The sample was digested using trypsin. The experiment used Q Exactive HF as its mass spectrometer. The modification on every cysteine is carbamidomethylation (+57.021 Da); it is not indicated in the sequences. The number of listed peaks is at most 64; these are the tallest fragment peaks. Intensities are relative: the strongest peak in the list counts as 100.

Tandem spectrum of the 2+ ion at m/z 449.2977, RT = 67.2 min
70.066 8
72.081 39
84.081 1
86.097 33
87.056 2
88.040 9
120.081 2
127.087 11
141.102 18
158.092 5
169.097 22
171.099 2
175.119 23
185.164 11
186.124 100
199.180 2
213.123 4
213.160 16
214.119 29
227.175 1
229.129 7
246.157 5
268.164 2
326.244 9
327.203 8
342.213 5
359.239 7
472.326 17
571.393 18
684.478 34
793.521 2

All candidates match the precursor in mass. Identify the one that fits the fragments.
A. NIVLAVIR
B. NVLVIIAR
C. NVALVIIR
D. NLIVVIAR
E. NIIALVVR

Choice B, NVLVIIAR. For the b and y ions, the match counts are 3 for A, 8 for B, 3 for C, 3 for D and 1 for E.

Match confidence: very high, 99%
Interpreted peaks:
m/z 175.12: y1
m/z 246.16: y2
m/z 359.24: y3
m/z 472.33: y4
m/z 571.39: y5
m/z 684.48: y6
m/z 214.12: b2
m/z 327.20: b3
m/z 158.09: y1-17
m/z 229.13: y2-17
m/z 342.21: y3-17
m/z 87.06: a1
m/z 186.12: a2
m/z 185.16: int. VL-28
m/z 199.18: int. II-28
m/z 213.16: int. VL
m/z 227.18: int. II
m/z 326.24: int. LVI
m/z 72.08: Imm-V
m/z 86.10: Imm-L/I